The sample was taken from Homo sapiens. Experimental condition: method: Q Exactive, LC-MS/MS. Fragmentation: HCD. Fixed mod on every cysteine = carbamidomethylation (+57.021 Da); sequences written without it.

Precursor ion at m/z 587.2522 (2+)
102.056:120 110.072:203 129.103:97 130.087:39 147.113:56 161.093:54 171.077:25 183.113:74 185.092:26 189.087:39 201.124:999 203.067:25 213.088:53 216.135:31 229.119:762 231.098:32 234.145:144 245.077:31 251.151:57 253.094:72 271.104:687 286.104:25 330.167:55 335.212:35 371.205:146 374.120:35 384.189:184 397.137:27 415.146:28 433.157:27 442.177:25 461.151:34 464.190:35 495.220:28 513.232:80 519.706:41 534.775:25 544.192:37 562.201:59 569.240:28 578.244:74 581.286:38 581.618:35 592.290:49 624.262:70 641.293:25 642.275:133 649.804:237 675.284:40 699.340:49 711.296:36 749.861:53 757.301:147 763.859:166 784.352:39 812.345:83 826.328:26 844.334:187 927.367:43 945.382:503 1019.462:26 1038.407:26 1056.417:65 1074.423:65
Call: VETSDEEIHD
How sure: near certain
Modified residues: none | Chemical formula: C47H72N12O23 | Calculated monoisotopic mass: 1172.4833 Da | Error: +5.6 ppm | Share of listed intensity explained: 73% | Protein match: Epoxide hydrolase 1 (EPHX1, P07099) | Precursor neutral mass: 1172.490 Da
Peaks accounted for: E immonium (102.056); H immonium (110.072); int TS-CO (161.093); int TS-H2O (171.077); int TS (189.087); a2 (201.124); int SD (203.067); int ET-H2O (213.088); b2 (229.119); int ET (231.098); int DE (245.077); int IH (251.151); y2-H2O (253.094); y2 (271.104); b3 (330.167); int DEE (374.120); y3 (384.189); int ETSD (433.157); int SDEE (461.151); y8-H2O^2+ (464.190); y4-H2O (495.220); y4 (513.232); prec-H2O^2+ (578.244); y5-H2O (624.262); y5 (642.275); y6 (757.301); y7-H2O (826.328); y7 (844.334); y8-H2O (927.367); y8 (945.382); y9-H2O (1056.417); y9 (1074.423)